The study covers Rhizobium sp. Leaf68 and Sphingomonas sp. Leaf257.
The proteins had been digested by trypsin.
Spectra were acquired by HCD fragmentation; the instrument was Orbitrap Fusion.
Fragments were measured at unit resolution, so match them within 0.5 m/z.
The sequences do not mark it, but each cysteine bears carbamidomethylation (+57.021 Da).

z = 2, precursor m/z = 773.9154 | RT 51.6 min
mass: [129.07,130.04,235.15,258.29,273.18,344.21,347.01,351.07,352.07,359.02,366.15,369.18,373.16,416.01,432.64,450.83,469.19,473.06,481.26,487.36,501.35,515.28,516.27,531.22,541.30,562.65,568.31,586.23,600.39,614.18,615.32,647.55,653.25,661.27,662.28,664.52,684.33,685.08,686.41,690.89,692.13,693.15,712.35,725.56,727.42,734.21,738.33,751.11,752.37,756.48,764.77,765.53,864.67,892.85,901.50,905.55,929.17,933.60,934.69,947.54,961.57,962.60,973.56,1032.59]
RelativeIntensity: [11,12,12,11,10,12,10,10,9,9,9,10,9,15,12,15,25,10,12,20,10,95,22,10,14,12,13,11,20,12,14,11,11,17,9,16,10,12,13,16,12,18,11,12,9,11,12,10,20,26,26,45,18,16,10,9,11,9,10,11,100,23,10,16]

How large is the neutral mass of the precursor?
Computed: 1545.816 Da. Method: (m/z − 1.00728) × 2.

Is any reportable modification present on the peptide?
No, none to report.

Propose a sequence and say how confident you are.
AGGSVDVPHLVPAAEK
Confidence in the match: 99%

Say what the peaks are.
515.28: y5+; 727.42: y7+; 864.67: y8+; 961.57: y9+; 129.07: b2+; 273.18: b4+; 487.36: b6+; 586.23: b7+; 933.60: b10+; 1032.59: b11+; 469.19: b6-H2O+; 568.31: b7-H2O+; 344.21: a5+; 516.27: y5+ isotope; 962.60: y9+ isotope